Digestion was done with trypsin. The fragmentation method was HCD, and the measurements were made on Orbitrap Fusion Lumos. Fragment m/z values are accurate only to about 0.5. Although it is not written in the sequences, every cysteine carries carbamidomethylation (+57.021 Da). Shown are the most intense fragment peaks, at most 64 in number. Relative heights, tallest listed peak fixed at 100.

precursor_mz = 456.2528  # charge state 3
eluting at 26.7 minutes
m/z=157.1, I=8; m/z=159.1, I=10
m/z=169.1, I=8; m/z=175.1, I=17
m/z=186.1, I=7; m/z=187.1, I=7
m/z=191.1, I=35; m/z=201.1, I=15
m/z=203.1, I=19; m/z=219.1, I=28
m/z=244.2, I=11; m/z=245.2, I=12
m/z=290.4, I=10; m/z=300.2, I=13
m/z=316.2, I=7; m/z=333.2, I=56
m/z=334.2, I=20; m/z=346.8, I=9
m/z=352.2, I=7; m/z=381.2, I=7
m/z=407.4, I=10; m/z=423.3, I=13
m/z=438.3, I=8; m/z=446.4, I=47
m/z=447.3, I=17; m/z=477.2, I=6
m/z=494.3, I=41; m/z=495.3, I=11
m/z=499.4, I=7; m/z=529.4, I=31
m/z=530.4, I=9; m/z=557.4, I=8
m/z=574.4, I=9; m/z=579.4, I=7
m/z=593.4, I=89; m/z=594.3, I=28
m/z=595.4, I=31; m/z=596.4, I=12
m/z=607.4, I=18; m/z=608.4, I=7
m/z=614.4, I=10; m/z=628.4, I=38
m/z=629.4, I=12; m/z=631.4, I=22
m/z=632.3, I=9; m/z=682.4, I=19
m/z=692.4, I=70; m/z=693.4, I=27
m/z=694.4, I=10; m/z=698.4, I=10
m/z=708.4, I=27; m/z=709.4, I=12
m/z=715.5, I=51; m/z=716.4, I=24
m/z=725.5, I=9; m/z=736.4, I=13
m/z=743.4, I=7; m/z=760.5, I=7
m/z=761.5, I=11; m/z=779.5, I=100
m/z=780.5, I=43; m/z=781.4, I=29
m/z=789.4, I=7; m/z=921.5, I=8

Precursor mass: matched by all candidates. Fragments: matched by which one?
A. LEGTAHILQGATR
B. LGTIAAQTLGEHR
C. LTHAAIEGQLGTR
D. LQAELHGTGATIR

The answer is C, LTHAAIEGQLGTR. Matches (b and y ions) = 5 for A, 3 for B, 14 for C and 4 for D.

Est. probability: 0.99
Matched peaks: 175.1 y1, 333.2 y3, 352.2 b3, 423.3 b4, 446.4 y4, 447.3 y4 13C, 477.2 b5-NH3, 494.3 b5, 495.3 b5 13C, 499.4 y10-H2O++, 557.4 y5-NH3, 574.4 y5, 607.4 b6, 608.4 b6 13C, 614.4 y6-NH3, 631.4 y6, 632.3 y6 13C, 736.4 b7, 743.4 y7-NH3, 760.5 y7, 921.5 b9